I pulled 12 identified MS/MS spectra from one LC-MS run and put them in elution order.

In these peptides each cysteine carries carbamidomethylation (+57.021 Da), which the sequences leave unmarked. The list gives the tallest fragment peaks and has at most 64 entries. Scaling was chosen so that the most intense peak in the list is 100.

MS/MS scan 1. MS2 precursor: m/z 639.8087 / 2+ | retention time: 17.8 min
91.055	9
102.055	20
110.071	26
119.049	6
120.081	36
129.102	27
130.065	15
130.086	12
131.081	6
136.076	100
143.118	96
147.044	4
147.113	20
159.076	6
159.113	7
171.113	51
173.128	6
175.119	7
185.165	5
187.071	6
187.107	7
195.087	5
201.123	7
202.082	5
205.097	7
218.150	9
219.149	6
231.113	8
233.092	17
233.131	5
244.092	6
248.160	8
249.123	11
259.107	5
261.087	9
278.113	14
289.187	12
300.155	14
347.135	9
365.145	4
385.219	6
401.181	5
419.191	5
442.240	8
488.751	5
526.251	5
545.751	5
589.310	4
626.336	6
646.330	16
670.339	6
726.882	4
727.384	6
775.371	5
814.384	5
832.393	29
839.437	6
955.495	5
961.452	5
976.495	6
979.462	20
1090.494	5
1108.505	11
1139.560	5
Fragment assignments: 147.113 y1, 248.160 y2, 385.219 y3, 442.240 y4, 589.310 y5, 646.330 y6, 775.371 y7, 832.393 y8, 979.462 y9, 1108.505 y10, 171.113 b2, 300.155 b3, 129.102 y1-H2O, 130.086 y1-NH3, 814.384 y8-H2O, 961.452 y9-H2O, 1090.494 y10-H2O, 545.751 y10-H2O++, 143.118 a2, 159.076 internal-GE-CO, 187.071 internal-GE, 195.087 internal-GH, 205.097 internal-FG, 244.092 internal-GEG, 102.055 imm E, 110.071 imm H, 120.081 imm F
Leading candidate: GIEFGEGFGHTK [firm]
Bond coverage: 10 of 11
Source protein: Chorismate synthase (aroC, A3DDD8)
Order not shown by the fragments: G1-I2

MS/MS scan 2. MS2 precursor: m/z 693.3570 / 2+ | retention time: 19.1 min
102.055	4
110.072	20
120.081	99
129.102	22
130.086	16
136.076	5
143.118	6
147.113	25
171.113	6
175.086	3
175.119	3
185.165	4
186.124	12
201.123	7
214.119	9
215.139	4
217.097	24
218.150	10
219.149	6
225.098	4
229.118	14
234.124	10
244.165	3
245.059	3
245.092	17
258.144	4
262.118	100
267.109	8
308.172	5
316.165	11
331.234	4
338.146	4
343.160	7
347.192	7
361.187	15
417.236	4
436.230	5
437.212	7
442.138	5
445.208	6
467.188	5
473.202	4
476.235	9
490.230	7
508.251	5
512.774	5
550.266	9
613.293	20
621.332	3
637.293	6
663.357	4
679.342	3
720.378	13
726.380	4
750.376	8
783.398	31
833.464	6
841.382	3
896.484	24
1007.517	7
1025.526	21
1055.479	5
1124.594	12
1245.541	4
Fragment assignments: 147.113 y1, 347.192 y3, 476.235 y4, 613.293 y5, 726.380 y6, 783.398 y7, 896.484 y8, 1025.526 y9, 1124.594 y10, 262.118 b2, 361.187 b3, 490.230 b4, 129.102 y1-H2O, 130.086 y1-NH3, 258.144 y2-H2O, 1007.517 y9-H2O, 245.092 b2-NH3, 473.202 b4-NH3, 234.124 a2, 143.118 internal-IG-CO, 171.113 internal-IG, 186.124 internal-NV-CO, 201.123 internal-VE-CO, 214.119 internal-NV, 229.118 internal-VE, 267.109 internal-HE, 308.172 internal-GIH, 338.146 internal-HEA, 343.160 internal-NVE, 437.212 internal-GIHE, 467.188 internal-HEAE, 102.055 imm E, 110.072 imm H, 120.081 imm F
Leading candidate: FNVEIGIHEAEK [firm]
Bond coverage: 9 of 11
Source protein: Cell shape-determining protein MreB (mreB, A0A842YPQ8)
Order not shown by the fragments: F1-N2, A10-E11

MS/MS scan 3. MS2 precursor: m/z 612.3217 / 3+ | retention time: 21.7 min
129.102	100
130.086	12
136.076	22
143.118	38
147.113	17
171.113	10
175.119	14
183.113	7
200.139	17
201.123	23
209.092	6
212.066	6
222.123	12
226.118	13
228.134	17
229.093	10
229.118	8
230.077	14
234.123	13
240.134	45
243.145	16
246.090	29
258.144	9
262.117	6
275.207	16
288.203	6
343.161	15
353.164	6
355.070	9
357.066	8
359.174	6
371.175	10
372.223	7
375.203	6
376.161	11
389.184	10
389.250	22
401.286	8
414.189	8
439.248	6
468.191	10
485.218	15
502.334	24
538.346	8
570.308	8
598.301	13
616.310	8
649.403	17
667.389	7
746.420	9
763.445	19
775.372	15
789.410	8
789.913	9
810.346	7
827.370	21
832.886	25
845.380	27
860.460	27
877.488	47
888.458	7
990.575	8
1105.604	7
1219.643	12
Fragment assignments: 147.113 y1, 275.207 y2, 389.250 y3, 502.334 y4, 649.403 y5, 763.445 y6, 877.488 y7, 439.248 y7++, 990.575 y8, 1105.604 y9, 1219.643 y10, 789.410 y13++, 258.144 b2, 389.184 b3, 616.310 b5, 845.380 b7, 129.102 y1-H2O, 130.086 y1-NH3, 372.223 y3-NH3, 746.420 y6-NH3, 860.460 y7-NH3, 240.134 b2-H2O, 371.175 b3-H2O, 485.218 b4-H2O, 598.301 b5-H2O, 827.370 b7-H2O, 414.189 b7-H2O++, 200.139 internal-NI-CO, 201.123 internal-DI-CO, 228.134 internal-NI, 229.093 internal-NN, 229.118 internal-DI, 230.077 internal-ND, 234.123 internal-NF-CO, 243.145 internal-NK, 246.090 internal-MN, 262.117 internal-NF, 343.161 internal-IND, 359.174 internal-MNI, 375.203 internal-NFL, 376.161 internal-NNF, 789.913 y13++ isotope
Leading candidate: EKMNINDINNFLNKK [firm]
Bond coverage: 12 of 14
Source protein: Acetate kinase (ackA, O52594)
Order not shown by the fragments: E1-K2, N4-I5

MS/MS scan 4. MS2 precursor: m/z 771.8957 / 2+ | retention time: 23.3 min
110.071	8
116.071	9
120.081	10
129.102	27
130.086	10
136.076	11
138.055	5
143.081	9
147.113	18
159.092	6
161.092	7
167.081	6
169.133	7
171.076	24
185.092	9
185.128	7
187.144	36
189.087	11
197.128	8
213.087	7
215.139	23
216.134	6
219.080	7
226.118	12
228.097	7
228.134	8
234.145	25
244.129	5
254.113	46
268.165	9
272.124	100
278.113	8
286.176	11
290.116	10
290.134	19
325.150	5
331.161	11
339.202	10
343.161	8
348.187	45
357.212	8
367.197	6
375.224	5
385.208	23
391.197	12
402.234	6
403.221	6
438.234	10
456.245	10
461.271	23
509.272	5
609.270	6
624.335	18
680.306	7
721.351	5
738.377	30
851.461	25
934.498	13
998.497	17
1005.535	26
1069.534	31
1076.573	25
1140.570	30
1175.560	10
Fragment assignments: 147.113 y1, 234.145 y2, 348.187 y3, 461.271 y4, 624.335 y5, 738.377 y6, 851.461 y7, 998.497 y8, 1069.534 y9, 1140.570 y10, 189.087 b2, 290.134 b3, 403.221 b4, 129.102 y1-H2O, 130.086 y1-NH3, 216.134 y2-H2O, 331.161 y3-NH3, 721.351 y6-NH3, 934.498 y8-CH4SO, 1005.535 y9-CH4SO, 1076.573 y10-CH4SO, 171.076 b2-H2O, 272.124 b3-H2O, 385.208 b4-H2O, 456.245 b5-H2O, 161.092 a2, 375.224 a4, 143.081 internal-AA, 185.128 internal-LA, 187.144 internal-TL-CO, 197.128 internal-TL-H2O, 215.139 internal-TL, 219.080 internal-AM[+15.9949], 228.134 internal-IN, 268.165 internal-TLA-H2O, 278.113 internal-NY, 286.176 internal-TLA, 290.116 internal-AAM[+15.9949], 357.212 internal-TLAA, 391.197 internal-INY, 136.076 imm Y
Leading candidate: STTLAAM[+15.9949]INYINSK [firm]
Bond coverage: 12 of 13
Source protein: Twitching motility protein (Cthe_1106, A3DEF9)
Order not shown by the fragments: S1-T2

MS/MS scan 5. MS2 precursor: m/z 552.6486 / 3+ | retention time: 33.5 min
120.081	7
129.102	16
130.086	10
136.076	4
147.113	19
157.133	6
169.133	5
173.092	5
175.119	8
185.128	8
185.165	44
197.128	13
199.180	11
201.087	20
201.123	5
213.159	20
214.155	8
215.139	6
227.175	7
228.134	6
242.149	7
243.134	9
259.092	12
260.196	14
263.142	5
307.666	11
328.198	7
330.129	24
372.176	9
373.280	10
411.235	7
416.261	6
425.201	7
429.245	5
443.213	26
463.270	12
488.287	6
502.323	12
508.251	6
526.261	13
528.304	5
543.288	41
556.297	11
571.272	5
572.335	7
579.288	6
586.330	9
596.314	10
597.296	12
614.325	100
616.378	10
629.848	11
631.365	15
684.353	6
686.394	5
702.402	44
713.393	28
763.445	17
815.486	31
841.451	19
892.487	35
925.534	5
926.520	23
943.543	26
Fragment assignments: 147.113 y1, 260.196 y2, 373.280 y3, 502.323 y4, 631.365 y5, 702.402 y6, 815.486 y7, 943.543 y8, 328.198 b4, 429.245 b5, 543.288 b6, 614.325 b7, 307.666 b7++, 713.393 b8, 841.451 b9, 129.102 y1-H2O, 130.086 y1-NH3, 925.534 y8-H2O, 926.520 y8-NH3, 463.270 y8-H2O++, 120.081 b3-H2O++, 411.235 b5-H2O, 526.261 b6-NH3, 263.142 b6-H2O++, 596.314 b7-H2O, 597.296 b7-NH3, 586.330 a7, 157.133 internal-IA-CO, 173.092 internal-AT, 185.128 internal-IA, 199.180 internal-LI-CO, 201.087 internal-AE, 214.155 internal-QI-CO, 215.139 internal-EL-CO, 227.175 internal-LI, 228.134 internal-VQ, 242.149 internal-QI, 243.134 internal-EL, 259.092 internal-EE, 330.129 internal-AEE, 372.176 internal-EEL, 443.213 internal-IAEE
Leading candidate: KGAATNAVQIAEELIK [firm]
Bond coverage: 12 of 15
Source protein: Aspartate-semialdehyde dehydrogenase (asd, A3DE16)
Order not shown by the fragments: K1-A4

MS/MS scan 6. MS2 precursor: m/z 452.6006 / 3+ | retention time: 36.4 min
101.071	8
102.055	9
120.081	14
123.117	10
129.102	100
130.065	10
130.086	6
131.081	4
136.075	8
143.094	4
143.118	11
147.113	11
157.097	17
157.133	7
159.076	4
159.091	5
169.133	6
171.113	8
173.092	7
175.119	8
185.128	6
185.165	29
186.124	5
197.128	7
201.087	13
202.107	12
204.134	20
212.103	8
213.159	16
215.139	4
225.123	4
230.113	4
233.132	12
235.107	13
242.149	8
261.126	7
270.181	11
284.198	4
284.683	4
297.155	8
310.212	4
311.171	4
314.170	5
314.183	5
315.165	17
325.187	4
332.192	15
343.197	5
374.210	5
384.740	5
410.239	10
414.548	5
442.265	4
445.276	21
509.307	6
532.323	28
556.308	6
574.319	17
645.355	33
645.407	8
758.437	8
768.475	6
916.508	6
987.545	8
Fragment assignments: 147.113 y1, 204.134 y2, 332.192 y3, 445.276 y4, 574.319 y5, 645.355 y6, 758.437 y7, 916.508 y9, 987.545 y10, 157.097 b2, 270.181 b3, 130.086 y1-NH3, 186.124 y2-H2O, 314.183 y3-H2O, 315.165 y3-NH3, 556.308 y5-H2O, 509.307 b6-H2O, 129.102 a2, 131.081 internal-AS-CO, 143.118 internal-VA-CO, 157.133 internal-AL-CO, 159.076 internal-AS, 171.113 internal-VA, 173.092 internal-AE-CO, 185.128 internal-AL, 185.165 internal-VI-CO, 201.087 internal-AE, 212.103 internal-ASA-H2O, 213.159 internal-VI, 230.113 internal-ASA, 242.149 internal-LQ, 284.198 internal-IVA, 314.170 internal-LAE, 343.197 internal-ASAL, 101.071 imm Q, 102.055 imm E
Leading candidate: GVIVASALAELQGK [firm]
Bond coverage: 11 of 13
Source protein: Alanine--glyoxylate aminotransferase 1 (COPRO5265_1352, B5Y5X4)
Order not shown by the fragments: G1-V2, S6-A7

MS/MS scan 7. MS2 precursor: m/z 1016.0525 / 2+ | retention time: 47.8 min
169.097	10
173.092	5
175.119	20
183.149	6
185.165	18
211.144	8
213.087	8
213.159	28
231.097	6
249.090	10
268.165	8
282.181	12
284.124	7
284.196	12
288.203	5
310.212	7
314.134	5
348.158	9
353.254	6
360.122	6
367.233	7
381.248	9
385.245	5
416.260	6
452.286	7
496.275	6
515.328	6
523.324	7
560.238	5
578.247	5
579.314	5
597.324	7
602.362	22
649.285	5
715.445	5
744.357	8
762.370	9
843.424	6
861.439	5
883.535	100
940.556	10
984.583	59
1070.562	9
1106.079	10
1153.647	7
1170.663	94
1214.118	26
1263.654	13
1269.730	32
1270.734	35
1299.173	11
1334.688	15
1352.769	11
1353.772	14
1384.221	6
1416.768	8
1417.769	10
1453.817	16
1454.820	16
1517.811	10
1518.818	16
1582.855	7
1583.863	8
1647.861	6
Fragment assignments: 175.119 y1, 288.203 y2, 515.328 y4, 602.362 y5, 715.445 y6, 883.535 y8, 984.583 y9, 1170.663 y10, 1269.730 y11, 1416.768 y12, 1517.811 y13, 213.159 b2, 284.196 b3, 385.245 b4, 762.370 b7, 861.439 b8, 1352.769 y12-CH4SO, 1453.817 y13-CH4SO, 1582.855 y14-CH4SO, 367.233 b4-H2O, 496.275 b5-H2O, 597.324 b6-H2O, 744.357 b7-H2O, 843.424 b8-H2O, 185.165 a2, 169.097 internal-PA, 173.092 internal-AT, 213.087 internal-TE-H2O, 231.097 internal-TE, 249.090 internal-TM[+15.9949], 282.181 internal-PAI, 348.158 internal-TM[+15.9949]V, 1270.734 y11 isotope, 1353.772 y12-CH4SO isotope, 1417.769 y12 isotope, 1454.820 y13-CH4SO isotope, 1518.818 y13 isotope, 1583.863 y14-CH4SO isotope
Leading candidate: VLATETM[+15.9949]VWTPAISNLIR [firm]
Bond coverage: 14 of 17
Source protein: Twitching motility protein (Cthe_1106, A3DEF9)
Order not shown by the fragments: V1-L2, P11-A12, N15-L16

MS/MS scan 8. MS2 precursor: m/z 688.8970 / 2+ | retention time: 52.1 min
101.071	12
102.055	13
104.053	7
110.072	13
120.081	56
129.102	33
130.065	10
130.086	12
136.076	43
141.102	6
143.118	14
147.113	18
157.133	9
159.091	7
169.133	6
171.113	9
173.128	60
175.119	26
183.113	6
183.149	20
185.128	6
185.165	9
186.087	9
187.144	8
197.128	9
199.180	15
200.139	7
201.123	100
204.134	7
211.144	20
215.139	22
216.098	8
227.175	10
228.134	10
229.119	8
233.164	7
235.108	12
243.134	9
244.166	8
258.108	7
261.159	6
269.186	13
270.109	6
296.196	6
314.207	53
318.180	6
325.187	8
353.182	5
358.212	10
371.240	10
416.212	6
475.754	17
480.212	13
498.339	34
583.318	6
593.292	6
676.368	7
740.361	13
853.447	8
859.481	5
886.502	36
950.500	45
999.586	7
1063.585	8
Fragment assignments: 147.113 y1, 204.134 y2, 480.212 y4, 593.292 y5, 740.361 y6, 853.447 y7, 950.500 y8, 475.754 y8++, 1063.585 y9, 201.123 b2, 314.207 b3, 129.102 y1-H2O, 130.086 y1-NH3, 416.212 y4-CH4SO, 676.368 y6-CH4SO, 886.502 y8-CH4SO, 999.586 y9-CH4SO, 183.113 b2-H2O, 296.196 b3-H2O, 173.128 a2, 183.149 internal-LP-CO, 199.180 internal-LI-CO, 211.144 internal-LP, 227.175 internal-LI, 233.164 internal-LF-CO, 261.159 internal-LF, 358.212 internal-PLF, 102.055 imm E, 104.053 imm M, 120.081 imm F
Leading candidate: SLILPLFLM[+15.9949]EGK [firm]
Bond coverage: 9 of 11
Source protein: Delta-aminolevulinic acid dehydratase (Cthe_2529, A3DIF2)
Order not shown by the fragments: S1-L2, M9-E10

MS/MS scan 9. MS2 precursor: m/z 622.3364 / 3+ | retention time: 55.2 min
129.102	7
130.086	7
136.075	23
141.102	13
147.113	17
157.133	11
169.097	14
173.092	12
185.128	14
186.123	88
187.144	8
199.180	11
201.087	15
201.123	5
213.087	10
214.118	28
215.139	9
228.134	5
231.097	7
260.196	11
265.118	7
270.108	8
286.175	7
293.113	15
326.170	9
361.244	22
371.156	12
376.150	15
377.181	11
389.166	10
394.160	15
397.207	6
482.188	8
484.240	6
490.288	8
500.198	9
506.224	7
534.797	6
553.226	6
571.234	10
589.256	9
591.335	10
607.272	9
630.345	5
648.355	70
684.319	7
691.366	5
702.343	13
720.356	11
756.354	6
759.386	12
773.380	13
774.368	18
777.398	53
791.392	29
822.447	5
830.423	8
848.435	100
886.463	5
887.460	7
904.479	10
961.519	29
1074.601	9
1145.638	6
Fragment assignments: 147.113 y1, 260.196 y2, 361.244 y3, 490.288 y4, 591.335 y5, 648.355 y6, 777.398 y7, 848.435 y8, 961.519 y9, 1074.601 y10, 1145.638 y11, 214.118 b2, 377.181 b3, 506.224 b4, 607.272 b5, 720.356 b6, 791.392 b7, 904.479 b8, 129.102 y1-H2O, 130.086 y1-NH3, 630.345 y6-H2O, 759.386 y7-H2O, 830.423 y8-H2O, 589.256 b5-H2O, 702.343 b6-H2O, 773.380 b7-H2O, 774.368 b7-NH3, 886.463 b8-H2O, 186.123 a2, 157.133 internal-LA-CO, 173.092 internal-AE-CO, 185.128 internal-LA, 187.144 internal-TL-CO, 201.087 internal-AE, 213.087 internal-ET-H2O, 215.139 internal-TL, 231.097 internal-ET, 265.118 internal-YE-CO, 286.175 internal-TLA, 293.113 internal-YE, 376.150 internal-YET-H2O, 389.166 internal-GTET, 394.160 internal-YET, 136.075 imm Y
Leading candidate: NVYETLALIAEGTETIK [firm]
Bond coverage: 15 of 16
Source protein: 5,10-methylenetetrahydromethanopterin reductase (mer, O27784)
Order not shown by the fragments: N1-V2

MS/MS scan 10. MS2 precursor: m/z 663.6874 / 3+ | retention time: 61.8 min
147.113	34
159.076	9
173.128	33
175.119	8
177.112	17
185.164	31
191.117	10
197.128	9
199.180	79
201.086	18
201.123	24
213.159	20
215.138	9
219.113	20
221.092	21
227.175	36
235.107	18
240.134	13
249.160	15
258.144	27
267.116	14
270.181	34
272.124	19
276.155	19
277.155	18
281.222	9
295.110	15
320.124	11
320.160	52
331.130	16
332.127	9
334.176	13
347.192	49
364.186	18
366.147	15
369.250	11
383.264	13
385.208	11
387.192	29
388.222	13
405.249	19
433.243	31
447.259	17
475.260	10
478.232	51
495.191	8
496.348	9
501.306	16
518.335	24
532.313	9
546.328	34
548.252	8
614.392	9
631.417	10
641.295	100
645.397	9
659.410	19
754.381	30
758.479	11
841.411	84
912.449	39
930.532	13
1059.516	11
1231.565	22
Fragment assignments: 147.113 y1, 276.155 y2, 347.192 y3, 478.232 y4, 641.295 y5, 754.381 y6, 841.411 y7, 912.449 y8, 1059.516 y9, 1231.565 y11, 227.175 b2, 447.259 b4, 546.328 b5, 659.410 b6, 758.479 b7, 930.532 b9, 258.144 y2-H2O, 199.180 a2, 518.335 a5, 631.417 a6, 159.076 internal-AS, 173.128 internal-SI-CO, 185.164 internal-VL-CO, 191.117 internal-FA-CO, 201.086 internal-AE, 201.123 internal-SI, 213.159 internal-VL, 219.113 internal-FA, 221.092 internal-YG, 249.160 internal-LY-CO, 267.116 internal-YM-CO, 270.181 internal-GVL, 272.124 internal-VGD, 277.155 internal-LY, 295.110 internal-YM, 320.124 internal-GDF, 320.160 internal-YGV, 332.127 internal-MAE, 334.176 internal-LYG, 364.186 internal-SIY, 366.147 internal-YMA, 369.250 internal-GVLV, 385.208 internal-LVGD, 433.243 internal-LYGV, 495.191 internal-YMAE
Leading candidate: LLYGVLVGDFASIYMAEK [firm]
Bond coverage: 14 of 17
Source protein: Bifunctional glucose-6-phosphate/mannose-6-phosphate isomerase C-terminal domain-containing protein (COPRO5265_1302, B5YA06)
Order not shown by the fragments: Y3-G4, G8-D9

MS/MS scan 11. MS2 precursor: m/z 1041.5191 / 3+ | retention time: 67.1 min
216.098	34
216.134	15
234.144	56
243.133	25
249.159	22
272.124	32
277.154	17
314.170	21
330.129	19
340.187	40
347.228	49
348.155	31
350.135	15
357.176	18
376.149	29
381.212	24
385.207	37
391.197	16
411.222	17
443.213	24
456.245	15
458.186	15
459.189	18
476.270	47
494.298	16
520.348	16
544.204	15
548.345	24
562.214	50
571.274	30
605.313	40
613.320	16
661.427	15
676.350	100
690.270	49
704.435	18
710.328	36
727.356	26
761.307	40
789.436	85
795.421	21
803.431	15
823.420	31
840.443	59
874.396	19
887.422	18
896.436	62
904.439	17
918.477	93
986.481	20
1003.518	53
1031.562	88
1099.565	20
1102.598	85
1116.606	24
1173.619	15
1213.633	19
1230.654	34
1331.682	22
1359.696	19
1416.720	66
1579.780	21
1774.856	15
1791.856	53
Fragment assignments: 234.144 y2, 347.228 y3, 476.270 y4, 605.313 y5, 676.350 y6, 789.436 y7, 918.477 y8, 1031.562 y9, 1102.598 y10, 1230.654 y11, 1359.696 y12, 1416.720 y13, 1579.780 y14, 1791.856 y16, 896.436 y16++, 385.207 b4, 613.320 b6, 727.356 b7, 840.443 b8, 1331.682 b12, 216.134 y2-H2O, 1213.633 y11-NH3, 887.422 y16-H2O++, 710.328 b7-NH3, 823.420 b8-NH3, 986.481 b9-NH3, 1099.565 b10-NH3, 216.098 internal-SQ, 243.133 internal-LE, 249.159 internal-LY-CO, 272.124 internal-GVD, 277.154 internal-LY, 314.170 internal-VDV, 330.129 internal-AEE, 350.135 internal-YGE, 357.176 internal-ENL, 376.149 internal-PDY, 391.197 internal-NLY, 443.213 internal-VDVE, 456.245 internal-VENL, 458.186 internal-DVEN, 562.214 internal-PDYGE, 690.270 internal-PDYGEQ
Leading candidate: LGVDVENLYISQPDYGEQALEIAEELSK [firm]
Bond coverage: 18 of 27
Source protein: Protein RecA (recA, B5Y8R3)
Order not shown by the fragments: L1-D4, V5-E6, Y9-Q12, P13-D14, S27-K28

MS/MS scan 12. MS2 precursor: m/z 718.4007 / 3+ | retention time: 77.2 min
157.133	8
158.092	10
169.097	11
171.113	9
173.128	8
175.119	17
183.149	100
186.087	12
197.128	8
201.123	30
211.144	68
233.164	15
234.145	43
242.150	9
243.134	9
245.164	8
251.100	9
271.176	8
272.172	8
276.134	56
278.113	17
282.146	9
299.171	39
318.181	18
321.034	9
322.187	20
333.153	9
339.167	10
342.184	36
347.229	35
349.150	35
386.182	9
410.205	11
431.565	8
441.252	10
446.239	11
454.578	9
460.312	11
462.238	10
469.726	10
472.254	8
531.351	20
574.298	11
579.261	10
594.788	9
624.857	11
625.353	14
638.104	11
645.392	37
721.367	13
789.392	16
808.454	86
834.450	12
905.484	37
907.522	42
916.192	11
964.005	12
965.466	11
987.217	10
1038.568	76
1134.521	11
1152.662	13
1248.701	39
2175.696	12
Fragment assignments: 234.145 y2, 347.229 y3, 460.312 y4, 531.351 y5, 645.392 y6, 808.454 y7, 907.522 y8, 1038.568 y9, 1248.701 y11, 624.857 y11++, 276.134 b3, 574.298 b6, 721.367 b7, 834.450 b8, 905.484 b9, 386.182 b4-H2O, 158.092 internal-QG-CO, 169.097 internal-AP, 171.113 internal-GL, 173.128 internal-LS-CO, 183.149 internal-PI-CO, 186.087 internal-QG, 201.123 internal-LS, 211.144 internal-PI, 278.113 internal-YN, 299.171 internal-QGL, 318.181 internal-GLF, 333.153 internal-FQG, 342.184 internal-PIM, 349.150 internal-YNA, 441.252 internal-PIMV, 446.239 internal-FQGL, 625.353 y11++ isotope
Leading candidate: GAFQGLFLAPIMVYNALLSK [firm]
Bond coverage: 13 of 19
Source protein: Aluminium resistance protein (COPRO5265_0827, B5Y8R9)
Order not shown by the fragments: G1-F3, Q4-L6, P10-I11, S19-K20

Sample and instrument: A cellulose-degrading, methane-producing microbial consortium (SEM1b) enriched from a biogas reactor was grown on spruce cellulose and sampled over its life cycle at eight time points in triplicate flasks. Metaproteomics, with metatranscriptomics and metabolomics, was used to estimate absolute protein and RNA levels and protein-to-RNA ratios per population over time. Sample conditions: organism: SEM1b microbial consortium (Ruminiclostridium thermocellum, Coprothermobacter proteolyticus, Methanothermobacter thermautotrophicus and others); material: cells from culture; medium: spruce cellulose medium; time: 13 h. The digest was prepared with trypsin. Spectra were recorded on Q Exactive using HCD fragmentation.